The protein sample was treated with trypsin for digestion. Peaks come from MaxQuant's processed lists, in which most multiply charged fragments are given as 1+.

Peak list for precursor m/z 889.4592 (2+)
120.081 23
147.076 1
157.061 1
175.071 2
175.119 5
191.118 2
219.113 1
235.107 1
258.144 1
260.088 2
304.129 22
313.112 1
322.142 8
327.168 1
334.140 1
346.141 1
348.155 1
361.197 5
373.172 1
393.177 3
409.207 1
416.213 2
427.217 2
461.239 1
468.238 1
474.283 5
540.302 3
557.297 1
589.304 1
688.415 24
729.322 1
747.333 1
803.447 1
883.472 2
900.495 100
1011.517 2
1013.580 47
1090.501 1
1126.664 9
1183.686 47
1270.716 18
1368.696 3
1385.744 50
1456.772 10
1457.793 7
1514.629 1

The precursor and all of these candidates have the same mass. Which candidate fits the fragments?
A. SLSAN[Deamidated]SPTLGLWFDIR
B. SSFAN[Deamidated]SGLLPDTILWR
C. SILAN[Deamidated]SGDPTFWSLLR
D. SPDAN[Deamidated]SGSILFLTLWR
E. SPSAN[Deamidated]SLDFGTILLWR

Final answer: B, SSFAN[Deamidated]SGLLPDTILWR.

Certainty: secure
Peak annotations:
| m/z | ion |
|---|---|
| 120.081 | immonium F |
| 147.076 | a2 |
| 157.061 | b2-H2O |
| 175.071 | b2 |
| 175.119 | y1 |
| 191.118 | int. FA-CO |
| 219.113 | int. FA |
| 235.107 | int. SF |
| 258.144 | int. SGL |
| 260.088 | int. N[Deamidated]SG |
| 304.129 | b3-H2O |
| 322.142 | b3 |
| 334.140 | int. FAN[Deamidated] |
| 361.197 | y2 |
| 373.172 | int. N[Deamidated]SGL |
| 393.177 | b4 |
| 427.217 | int. LPDT |
| 474.283 | y3 |
| 540.302 | int. PDTIL |
| 688.415 | y5 |
| 747.333 | b8-H2O |
| 803.447 | y6 |
| 883.472 | y7-NH3 |
| 900.495 | y7 |
| 1013.580 | y8 |
| 1090.501 | b11 |
| 1126.664 | y9 |
| 1183.686 | y10 |
| 1270.716 | y11 |
| 1385.744 | y12 |
| 1456.772 | y13 |